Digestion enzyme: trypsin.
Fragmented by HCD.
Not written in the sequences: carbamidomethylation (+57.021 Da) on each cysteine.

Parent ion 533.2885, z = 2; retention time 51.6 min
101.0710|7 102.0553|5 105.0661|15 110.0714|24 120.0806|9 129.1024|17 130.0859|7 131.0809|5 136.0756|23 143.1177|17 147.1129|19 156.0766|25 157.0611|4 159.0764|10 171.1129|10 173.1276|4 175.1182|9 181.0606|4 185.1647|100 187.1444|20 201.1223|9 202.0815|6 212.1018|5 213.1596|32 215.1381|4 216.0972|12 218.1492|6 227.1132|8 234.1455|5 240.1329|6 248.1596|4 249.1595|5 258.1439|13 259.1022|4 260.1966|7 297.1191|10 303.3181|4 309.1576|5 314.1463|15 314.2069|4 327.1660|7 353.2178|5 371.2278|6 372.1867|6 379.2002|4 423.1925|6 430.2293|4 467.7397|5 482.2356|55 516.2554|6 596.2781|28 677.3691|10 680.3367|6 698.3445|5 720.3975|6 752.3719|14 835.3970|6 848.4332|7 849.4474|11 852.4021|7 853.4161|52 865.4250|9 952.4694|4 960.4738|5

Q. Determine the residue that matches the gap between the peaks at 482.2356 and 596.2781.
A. gap=114.0425; residue=asparagine (N); residue mass=114.0429

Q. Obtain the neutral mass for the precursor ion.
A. Neutral mass = 2 × (m/z − 1.00728) = 1064.562 Da.

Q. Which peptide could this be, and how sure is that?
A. LVTGVNPASAH
ID confidence: confident, 99%
Next best: nothing close

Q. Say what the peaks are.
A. y1 +H = 156.0766 | y2 +A = 227.1132 | y3 +S = 314.1463 | y5 +PA = 482.2356 | y6 +N = 596.2781 | y8 +GV = 752.3719 | y9 +T = 853.4161 | b2 +LV = 213.1596 | b3 +T = 314.2069 | b4 +G = 371.2278 | y9-H2O = 835.3970 | y10-H2O^2 = 467.7397 | b4-H2O = 353.2178 | a2 = 185.1647 | int(TG-CO) = 131.0809 | int(TG) = 159.0764 | int(VT-CO) = 173.1276 | int(VT) = 201.1223 | int(NP) = 212.1018 | int(VTG-H2O) = 240.1329 | int(VTG) = 258.1439 | int(PASA) = 327.1660 | int(TGVN) = 372.1867 | imm(H) = 110.0714

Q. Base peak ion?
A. Assignment for m/z 185.1647: a2, i.e. the first 2 residues (LV), charge 1+, minus CO.

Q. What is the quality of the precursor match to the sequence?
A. theoretical_mz=533.2880; error=+0.9 ppm.